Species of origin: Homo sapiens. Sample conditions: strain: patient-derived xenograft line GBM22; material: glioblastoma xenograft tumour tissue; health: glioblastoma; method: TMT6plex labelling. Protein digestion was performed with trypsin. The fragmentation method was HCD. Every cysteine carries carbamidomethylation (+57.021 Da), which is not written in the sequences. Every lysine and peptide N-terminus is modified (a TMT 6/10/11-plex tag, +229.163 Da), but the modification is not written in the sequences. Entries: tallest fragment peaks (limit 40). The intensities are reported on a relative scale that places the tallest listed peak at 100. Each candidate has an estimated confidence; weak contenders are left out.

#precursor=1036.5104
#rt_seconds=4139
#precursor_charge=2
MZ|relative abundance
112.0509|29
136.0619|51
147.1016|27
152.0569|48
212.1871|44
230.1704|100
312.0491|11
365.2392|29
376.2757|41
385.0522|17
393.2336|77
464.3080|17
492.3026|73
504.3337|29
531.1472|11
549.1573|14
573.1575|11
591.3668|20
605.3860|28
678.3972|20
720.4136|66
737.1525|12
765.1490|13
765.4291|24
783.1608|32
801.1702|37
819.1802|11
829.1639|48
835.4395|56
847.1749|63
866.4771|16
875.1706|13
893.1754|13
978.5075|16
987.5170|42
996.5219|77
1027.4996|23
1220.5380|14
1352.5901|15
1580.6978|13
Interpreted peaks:
230.17 → tag ion
365.24 → a1
376.28 → y1
393.23 → b1
464.31 → a2
492.30 → b2
504.33 → y3
591.37 → y4
605.39 → b3
678.40 → y5
720.41 → b4
765.43 → y6
835.44 → b5
866.48 → y7
987.52 → prec-H3PO4²⁺
1027.50 → prec-H2O²⁺
1220.54 → y9-NH3
1352.59 → y10
1580.70 → y12
Putative peptide: YVLDDQY[+79.9663]TSSSGAK, 0.99
Molecular formula: C82[13C]8H141N18[15N]2O33P; Monoisotopic mass: 2070.9917 Da; Intensity explained: 54%; Backbone bonds with an ion: 11 of 13; From protein: Tyrosine-protein kinase Tec (TEC, P42680); Organism: Homo sapiens; Order not shown by the fragments: Q6-Y7, G12-A13